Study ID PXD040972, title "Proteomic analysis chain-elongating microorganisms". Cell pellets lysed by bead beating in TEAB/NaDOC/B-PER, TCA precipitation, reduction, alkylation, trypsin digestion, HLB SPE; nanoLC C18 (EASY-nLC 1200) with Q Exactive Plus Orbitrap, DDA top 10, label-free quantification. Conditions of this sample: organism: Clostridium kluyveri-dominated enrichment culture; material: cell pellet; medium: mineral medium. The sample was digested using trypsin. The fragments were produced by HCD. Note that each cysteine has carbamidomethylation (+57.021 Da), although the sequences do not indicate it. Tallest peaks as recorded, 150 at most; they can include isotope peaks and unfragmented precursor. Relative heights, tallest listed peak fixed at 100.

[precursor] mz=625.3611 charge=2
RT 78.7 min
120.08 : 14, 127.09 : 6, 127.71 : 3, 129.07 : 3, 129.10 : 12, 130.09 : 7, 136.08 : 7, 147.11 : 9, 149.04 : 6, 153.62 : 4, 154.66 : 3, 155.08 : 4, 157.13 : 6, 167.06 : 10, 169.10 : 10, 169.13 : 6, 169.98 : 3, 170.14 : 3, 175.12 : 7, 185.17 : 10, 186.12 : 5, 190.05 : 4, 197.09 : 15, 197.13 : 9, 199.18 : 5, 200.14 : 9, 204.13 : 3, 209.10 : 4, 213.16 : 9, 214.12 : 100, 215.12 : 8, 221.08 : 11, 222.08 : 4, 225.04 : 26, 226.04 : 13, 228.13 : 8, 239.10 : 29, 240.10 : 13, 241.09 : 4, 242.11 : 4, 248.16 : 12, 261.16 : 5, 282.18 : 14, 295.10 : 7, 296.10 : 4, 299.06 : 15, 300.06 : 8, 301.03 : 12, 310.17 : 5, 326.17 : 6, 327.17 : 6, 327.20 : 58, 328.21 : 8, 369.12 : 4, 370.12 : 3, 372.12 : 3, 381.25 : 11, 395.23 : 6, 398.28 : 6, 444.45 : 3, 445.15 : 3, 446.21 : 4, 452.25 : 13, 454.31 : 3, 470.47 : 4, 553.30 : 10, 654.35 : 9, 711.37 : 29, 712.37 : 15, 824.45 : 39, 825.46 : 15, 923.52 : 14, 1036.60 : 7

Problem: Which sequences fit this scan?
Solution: VNLVIGTTGFTK
Confidence: 0.99

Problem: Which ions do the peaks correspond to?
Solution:
y(1)+ 147.11
y(2)+ 248.16
y(3)+ 395.23
y(4)+ 452.25
y(5)+ 553.30
y(6)+ 654.35
y(7)+ 711.37
y(8)+ 824.45
y(9)+ 923.52
y(10)+ 1036.60
b(2)+ 214.12
b(3)+ 327.20
y(1)-H2O+ 129.10
y(1)-NH3+ 130.09
b(2)-NH3+ 197.09
b(3)-NH3+ 310.17
a(2)+ 186.12
LV-CO internal 185.17
NL-CO internal 200.14
LV internal 213.16
NL internal 228.13
F immonium 120.08
b(2)+ M+1 215.12
b(3)+ M+1 328.21
y(7)+ M+1 712.37
y(8)+ M+1 825.46

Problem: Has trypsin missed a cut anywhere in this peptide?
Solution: None.

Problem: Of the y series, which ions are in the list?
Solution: y1, y2, y3, y4, y5, y6, y7, y8, y9 and y10.

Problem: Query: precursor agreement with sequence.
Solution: The calculated m/z comes out at 625.3612, for an error of -0.1 ppm.

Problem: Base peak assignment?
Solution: At m/z 214.12: b(2)+, corresponding to the first 2 residues (VN), charge 1+.